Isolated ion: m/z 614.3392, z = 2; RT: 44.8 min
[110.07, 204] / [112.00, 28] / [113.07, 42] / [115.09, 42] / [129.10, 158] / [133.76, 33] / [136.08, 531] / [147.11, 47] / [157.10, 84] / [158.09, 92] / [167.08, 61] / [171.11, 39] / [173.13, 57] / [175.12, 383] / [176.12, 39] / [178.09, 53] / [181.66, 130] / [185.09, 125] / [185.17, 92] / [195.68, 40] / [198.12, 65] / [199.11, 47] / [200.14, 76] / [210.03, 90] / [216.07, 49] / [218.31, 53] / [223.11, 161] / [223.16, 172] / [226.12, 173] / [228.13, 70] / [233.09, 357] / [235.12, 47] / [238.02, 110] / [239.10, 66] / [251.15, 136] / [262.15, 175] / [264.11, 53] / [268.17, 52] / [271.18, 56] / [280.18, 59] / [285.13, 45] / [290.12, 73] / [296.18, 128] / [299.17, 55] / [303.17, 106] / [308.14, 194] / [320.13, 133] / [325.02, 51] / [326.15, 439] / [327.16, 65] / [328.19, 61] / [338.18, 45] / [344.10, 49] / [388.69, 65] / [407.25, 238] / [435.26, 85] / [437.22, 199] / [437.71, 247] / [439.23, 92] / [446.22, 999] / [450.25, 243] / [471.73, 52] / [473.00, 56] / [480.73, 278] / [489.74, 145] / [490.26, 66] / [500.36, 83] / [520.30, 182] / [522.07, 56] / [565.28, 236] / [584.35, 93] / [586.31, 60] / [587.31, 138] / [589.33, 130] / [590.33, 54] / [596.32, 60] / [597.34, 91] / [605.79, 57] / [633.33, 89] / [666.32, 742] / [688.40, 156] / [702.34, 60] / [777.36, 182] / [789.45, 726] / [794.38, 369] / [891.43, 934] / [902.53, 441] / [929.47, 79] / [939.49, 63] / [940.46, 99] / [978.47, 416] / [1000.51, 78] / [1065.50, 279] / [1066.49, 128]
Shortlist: {"TSHITVVVESR": "near certain"}
Mods: none
Chemical formula: C52H90N16O18
Calculated mass: 1226.6619 Da
Cleavages seen: 8 of 10
From protein: Large ribosomal subunit protein uL22 (rplV, P9WHC1)
Stretches of unproven order: T1-S2, V8-E9
Marked peaks:
- 110.07: imm. H
- 158.09: y1-NH3
- 175.12: y1
- 262.15: y2
- 308.14: b3-H2O
- 326.15: b3
- 328.19: int(VVE)
- 338.18: int(SHI)
- 439.23: b4
- 490.26: y4
- 520.30: y9(2+)
- 589.33: y5
- 688.40: y6
- 789.45: y7
- 902.53: y8

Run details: The analysed material came from Mycobacterium tuberculosis H37Rv. The proteins were cleaved with trypsin. Data were collected on Orbitrap Eclipse.